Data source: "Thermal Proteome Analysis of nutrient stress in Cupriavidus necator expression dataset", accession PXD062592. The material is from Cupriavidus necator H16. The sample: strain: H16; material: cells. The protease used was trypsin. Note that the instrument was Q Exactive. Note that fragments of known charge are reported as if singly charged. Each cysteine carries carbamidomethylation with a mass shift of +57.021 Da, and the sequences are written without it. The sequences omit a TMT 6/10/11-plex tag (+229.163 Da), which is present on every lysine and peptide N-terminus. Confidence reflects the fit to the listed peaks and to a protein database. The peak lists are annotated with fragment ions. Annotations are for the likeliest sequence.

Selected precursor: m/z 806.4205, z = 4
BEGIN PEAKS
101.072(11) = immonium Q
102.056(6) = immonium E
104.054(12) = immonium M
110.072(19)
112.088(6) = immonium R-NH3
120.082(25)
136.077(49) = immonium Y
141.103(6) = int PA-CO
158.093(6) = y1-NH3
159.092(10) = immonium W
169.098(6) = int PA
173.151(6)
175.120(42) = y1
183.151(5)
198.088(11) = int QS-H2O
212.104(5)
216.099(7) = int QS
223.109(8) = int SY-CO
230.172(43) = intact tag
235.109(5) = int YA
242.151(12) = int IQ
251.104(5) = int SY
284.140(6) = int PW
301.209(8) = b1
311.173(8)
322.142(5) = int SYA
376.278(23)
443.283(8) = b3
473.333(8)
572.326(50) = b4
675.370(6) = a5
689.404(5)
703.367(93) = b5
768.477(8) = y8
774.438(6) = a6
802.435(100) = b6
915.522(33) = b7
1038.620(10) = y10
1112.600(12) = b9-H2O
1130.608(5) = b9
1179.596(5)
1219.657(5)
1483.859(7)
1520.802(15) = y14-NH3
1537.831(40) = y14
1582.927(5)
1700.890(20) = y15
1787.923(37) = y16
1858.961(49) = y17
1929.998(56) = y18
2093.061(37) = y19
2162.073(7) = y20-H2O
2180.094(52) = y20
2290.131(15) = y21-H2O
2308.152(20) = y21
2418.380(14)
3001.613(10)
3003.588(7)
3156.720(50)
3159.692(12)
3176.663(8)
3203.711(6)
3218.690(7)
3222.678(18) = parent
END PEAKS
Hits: {"AAAEMVIQSYAASYPWSENRGPAIAIAR": 0.99}
Precursor mass error: +1.1 ppm | Explained intensity: 80% | Bonds covered: 16 of 27 | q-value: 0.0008 | Protein: CDP-glucose 4,6-dehydratase (rfbG, Q0K7P9) | Position in protein: 166-193 | Precursor neutral mass: 3221.653 Da | Order not shown by the fragments: P15-E18, N19-R20, G21-A27